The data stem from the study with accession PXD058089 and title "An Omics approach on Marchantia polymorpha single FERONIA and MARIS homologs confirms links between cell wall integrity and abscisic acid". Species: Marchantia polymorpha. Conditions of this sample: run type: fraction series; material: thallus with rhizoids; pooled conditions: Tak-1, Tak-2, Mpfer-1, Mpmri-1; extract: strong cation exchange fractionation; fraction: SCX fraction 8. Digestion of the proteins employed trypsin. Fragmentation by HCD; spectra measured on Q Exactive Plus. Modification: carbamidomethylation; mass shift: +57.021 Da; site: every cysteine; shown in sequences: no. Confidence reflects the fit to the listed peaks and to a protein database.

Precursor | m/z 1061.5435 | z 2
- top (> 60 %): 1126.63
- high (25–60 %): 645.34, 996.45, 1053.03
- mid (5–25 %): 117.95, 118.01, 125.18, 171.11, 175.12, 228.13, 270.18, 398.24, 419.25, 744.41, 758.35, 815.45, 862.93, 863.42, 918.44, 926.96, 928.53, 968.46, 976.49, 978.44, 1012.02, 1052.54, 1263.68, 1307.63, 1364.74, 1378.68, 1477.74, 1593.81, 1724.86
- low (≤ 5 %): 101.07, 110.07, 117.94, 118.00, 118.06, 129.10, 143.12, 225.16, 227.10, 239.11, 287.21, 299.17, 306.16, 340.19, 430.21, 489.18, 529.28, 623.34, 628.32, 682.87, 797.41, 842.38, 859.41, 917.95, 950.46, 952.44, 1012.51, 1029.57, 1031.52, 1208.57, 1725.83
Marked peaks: 175.12 -> y(1) | 306.16 -> y(2) | 419.25 -> y(3) | 645.34 -> y(5) | 744.41 -> y(6) | 815.45 -> y(7) | 928.53 -> y(8) | 1029.57 -> y(9) | 1126.63 -> y(10) | 1263.68 -> y(11) | 1364.74 -> y(12) | 682.87 -> y(12)++ | 1593.81 -> y(14) | 797.41 -> y(14)++ | 1724.86 -> y(15) | 862.93 -> y(15)++ | 926.96 -> y(16)++ | 976.49 -> y(17)++ | 1012.02 -> y(18)++ | 171.11 -> b(2) | 270.18 -> b(3) | 398.24 -> b(4) | 529.28 -> b(5) | 758.35 -> b(7) | 859.41 -> b(8) | 996.45 -> b(9) | 1307.63 -> b(12) | 1378.68 -> b(13) | 1477.74 -> b(14) | 628.32 -> y(5)-NH3 | 623.34 -> y(11)-H2O++ | 917.95 -> y(16)-H2O++ | 918.44 -> y(16)-NH3++ | 842.38 -> b(8)-NH3 | 978.44 -> b(9)-H2O | 143.12 -> a(2) | 968.46 -> a(9) | 1052.54 -> parent-H2O++ | 1053.03 -> parent-NH3++ | 227.10 -> int. PE | 228.13 -> int. VQ | 239.11 -> int. TH | 299.17 -> int. AVQ | 340.19 -> int. PEL | 430.21 -> int. AVQM | 101.07 -> imm Q | 110.07 -> imm H
Hits: {"VAVQMNDTHPTLAVPELMR": "99%"}
Mods: none
Theoretical neutral mass: 2121.0711 Da
Error: +0.6 ppm
Cleavages seen: 16 of 18
From protein: Alpha-1,4 glucan phosphorylase (AXG93_1335s1250, A0A176W7D3)
Location: 343-361
Stretches of unproven order: N6-D7, P15-E16